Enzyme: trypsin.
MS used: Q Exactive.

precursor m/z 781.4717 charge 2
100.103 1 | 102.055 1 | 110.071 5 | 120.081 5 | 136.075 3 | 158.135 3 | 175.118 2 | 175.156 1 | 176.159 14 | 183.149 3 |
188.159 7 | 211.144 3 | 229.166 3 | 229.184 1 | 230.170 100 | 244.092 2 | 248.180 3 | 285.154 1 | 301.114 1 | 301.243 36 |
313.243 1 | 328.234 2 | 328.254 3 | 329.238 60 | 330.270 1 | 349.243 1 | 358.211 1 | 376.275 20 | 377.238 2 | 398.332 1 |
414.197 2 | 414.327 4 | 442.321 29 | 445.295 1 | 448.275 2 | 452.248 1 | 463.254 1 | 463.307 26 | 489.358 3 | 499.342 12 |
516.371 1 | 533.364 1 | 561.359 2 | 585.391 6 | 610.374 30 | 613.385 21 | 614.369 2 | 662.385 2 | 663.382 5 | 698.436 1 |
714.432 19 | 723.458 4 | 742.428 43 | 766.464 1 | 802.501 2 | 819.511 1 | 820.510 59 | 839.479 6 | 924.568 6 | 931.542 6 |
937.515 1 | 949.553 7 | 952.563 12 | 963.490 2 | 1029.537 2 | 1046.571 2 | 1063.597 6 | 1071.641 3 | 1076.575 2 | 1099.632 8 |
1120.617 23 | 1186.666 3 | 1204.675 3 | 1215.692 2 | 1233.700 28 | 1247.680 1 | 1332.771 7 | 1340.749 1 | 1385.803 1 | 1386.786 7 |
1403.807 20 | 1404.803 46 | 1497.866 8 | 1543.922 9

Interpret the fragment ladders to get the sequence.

The precursor ion at m/z 781.4717 carries charge 2+, so its neutral mass is 1560.929 Da.

With water plus a proton (19.018) as the starting point, the y ladder from the C-terminus reads:
y1 376.275: +357.257 = K(+229.16)
y2 463.307: +87.032 = S
y3 610.374: +147.067 = F
y4 723.458: +113.084 = L/I
y5 820.510: +97.052 = P
y6 949.553: +129.043 = E
y7 1063.597: +114.044 = N
y8 1120.617: +57.020 = G
y9 1233.700: +113.083 = L/I
MH+ exceeds the last y ion by 328.24, corresponding to V with the terminal +229.16

b-ion ladder, read starting at the N-terminus, from a single proton (1.007):
b1 329.238: +328.231 = V with the terminal +229.16
b2 442.321: +113.083 = L/I
b3 499.342: +57.021 = G
b4 613.385: +114.043 = N
b5 742.428: +129.043 = E
b6 839.479: +97.051 = P
b7 952.563: +113.084 = L/I
b8 1099.632: +147.069 = F
b9 1186.666: +87.034 = S
Last b -> MH+ - H2O (whole peptide): 357.26 = K(+229.16)

(+229.16)-VLGNEPIFSK(+229.16) is the matched peptide, and its calculated mass is 1560.928 Da. Caveat: nothing in these steps tells L from I.

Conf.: very high, 99%
Labelled peaks: {"y1 +K(+229.16)": 376.275, "y2 +S": 463.307, "y3 +F": 610.374, "y4 +I": 723.458, "y5 +P": 820.510, "y6 +E": 949.553, "y7 +N": 1063.597, "y8 +G": 1120.617, "y9 +L": 1233.700, "b1 +(+229.16)-V": 329.238, "b2 +L": 442.321, "b3 +G": 499.342, "b4 +N": 613.385, "b5 +E": 742.428, "b6 +P": 839.479, "b7 +I": 952.563, "b8 +F": 1099.632, "b9 +S": 1186.666, "y2-H2O": 445.295, "y5-H2O": 802.501, "y6-H2O": 931.542, "y7-NH3": 1046.571, "y9-H2O": 1215.692, "a1": 301.243, "a2": 414.327, "a4": 585.391, "a5": 714.432, "a7": 924.568, "a8": 1071.641, "internal PI-CO": 183.149, "internal PI": 211.144, "internal NE": 244.092, "internal LGN": 285.154, "internal GNE": 301.114, "internal PIF": 358.211, "internal LGNE": 414.197, "imm. E": 102.055, "imm. F": 120.081, "intact tag": 230.170}